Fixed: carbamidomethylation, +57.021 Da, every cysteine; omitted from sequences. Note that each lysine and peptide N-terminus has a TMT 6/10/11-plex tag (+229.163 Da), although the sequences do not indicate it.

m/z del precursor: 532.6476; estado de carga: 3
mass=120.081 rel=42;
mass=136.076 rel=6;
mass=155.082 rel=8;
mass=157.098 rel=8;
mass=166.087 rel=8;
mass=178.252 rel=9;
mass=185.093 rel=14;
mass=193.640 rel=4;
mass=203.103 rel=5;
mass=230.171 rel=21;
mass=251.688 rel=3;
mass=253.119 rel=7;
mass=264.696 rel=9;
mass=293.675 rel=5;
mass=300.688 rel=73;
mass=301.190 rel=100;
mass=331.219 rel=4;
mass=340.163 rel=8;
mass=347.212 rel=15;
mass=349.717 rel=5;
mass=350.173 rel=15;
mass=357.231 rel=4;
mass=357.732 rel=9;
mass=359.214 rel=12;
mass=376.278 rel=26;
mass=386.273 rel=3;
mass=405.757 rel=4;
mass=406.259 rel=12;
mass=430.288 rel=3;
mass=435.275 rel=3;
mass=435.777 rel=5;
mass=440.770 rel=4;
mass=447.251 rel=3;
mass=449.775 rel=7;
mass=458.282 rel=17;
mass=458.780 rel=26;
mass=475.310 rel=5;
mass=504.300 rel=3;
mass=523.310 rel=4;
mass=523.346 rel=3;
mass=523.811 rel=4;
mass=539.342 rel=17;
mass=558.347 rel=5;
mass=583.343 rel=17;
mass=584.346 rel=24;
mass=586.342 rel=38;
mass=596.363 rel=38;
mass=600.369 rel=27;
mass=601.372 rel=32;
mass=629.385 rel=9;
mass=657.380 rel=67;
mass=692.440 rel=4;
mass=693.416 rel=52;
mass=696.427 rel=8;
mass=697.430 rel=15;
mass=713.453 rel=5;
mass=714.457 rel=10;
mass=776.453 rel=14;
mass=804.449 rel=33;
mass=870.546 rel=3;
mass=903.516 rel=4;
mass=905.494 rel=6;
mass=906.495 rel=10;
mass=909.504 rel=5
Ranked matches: {"EVQAFVPGYK": "99%"}
PTMs: only the fixed ones | Formula: C70[13C]8H120N14[15N]2O19 | Monoisotopic mass: 1594.9125 Da | Bonds covered: 9 of 9 | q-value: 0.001 | Protein's organism: Desulfitobacterium hafniense | Precursor neutral mass: 1594.921 Da | Residues whose order the peaks leave open: none
Labelled peaks:
120.081,imm(F)
136.076,imm(Y)
230.171,cleaved tag
331.219,a1
347.212,y4++
359.214,b1
376.278,y1
430.288,a2
458.282,b2
539.342,y2
558.347,a3
586.342,b3
596.363,y3
629.385,a4
657.380,b4
693.416,y4
776.453,a5
804.449,b5
903.516,b6

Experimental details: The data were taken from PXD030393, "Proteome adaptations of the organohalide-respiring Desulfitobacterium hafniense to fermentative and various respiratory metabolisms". The specimen is from Desulfitobacterium hafniense DCB-2. Experimental condition: strain: DCB-2; material: cells; extract: OFF-Gel peptide fraction; fraction: 06. Digestion enzyme: trypsin. The spectra come from Orbitrap Fusion Lumos, and fragmentation was by HCD.